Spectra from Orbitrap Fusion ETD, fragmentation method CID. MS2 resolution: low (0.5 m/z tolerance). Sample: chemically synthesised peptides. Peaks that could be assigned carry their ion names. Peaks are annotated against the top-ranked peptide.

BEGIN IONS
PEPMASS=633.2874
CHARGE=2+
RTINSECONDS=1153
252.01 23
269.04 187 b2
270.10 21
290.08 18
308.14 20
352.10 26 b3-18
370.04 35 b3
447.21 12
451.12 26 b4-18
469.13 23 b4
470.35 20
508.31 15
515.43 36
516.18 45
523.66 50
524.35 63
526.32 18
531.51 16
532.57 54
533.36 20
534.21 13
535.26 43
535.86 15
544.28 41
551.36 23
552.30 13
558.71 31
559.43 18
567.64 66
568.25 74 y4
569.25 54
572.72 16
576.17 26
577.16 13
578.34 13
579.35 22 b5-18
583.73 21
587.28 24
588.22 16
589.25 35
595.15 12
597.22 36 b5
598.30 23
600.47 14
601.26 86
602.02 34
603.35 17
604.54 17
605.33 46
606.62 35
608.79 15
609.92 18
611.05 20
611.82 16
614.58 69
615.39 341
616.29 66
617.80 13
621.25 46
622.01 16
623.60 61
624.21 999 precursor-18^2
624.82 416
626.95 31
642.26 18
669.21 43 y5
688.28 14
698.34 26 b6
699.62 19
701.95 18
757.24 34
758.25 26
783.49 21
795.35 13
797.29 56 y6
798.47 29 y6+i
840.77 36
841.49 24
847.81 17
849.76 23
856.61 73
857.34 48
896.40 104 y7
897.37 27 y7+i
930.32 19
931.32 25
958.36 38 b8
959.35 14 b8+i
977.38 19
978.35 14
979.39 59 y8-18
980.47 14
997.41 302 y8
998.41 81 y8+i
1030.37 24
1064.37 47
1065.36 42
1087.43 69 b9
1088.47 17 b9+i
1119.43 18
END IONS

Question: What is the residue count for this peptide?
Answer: Number of residues: 10.

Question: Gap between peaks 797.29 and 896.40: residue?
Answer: Delta = 99.11; match: valine (V) (residue mass 99.07).

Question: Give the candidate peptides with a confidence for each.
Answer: MHTVKTPYEC(+57.02)
Posterior probability: 99%

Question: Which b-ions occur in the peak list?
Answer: b2, b3, b4, b5, b6, b8 and b9.

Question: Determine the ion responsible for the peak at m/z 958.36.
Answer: The ion b8 gives the peak at m/z 958.36; it corresponds to the first 8 residues (MHTVKTPY), charge 1+.

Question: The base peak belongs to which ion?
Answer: For m/z 624.21, the assignment is precursor-18^2: the whole peptide after loss of water.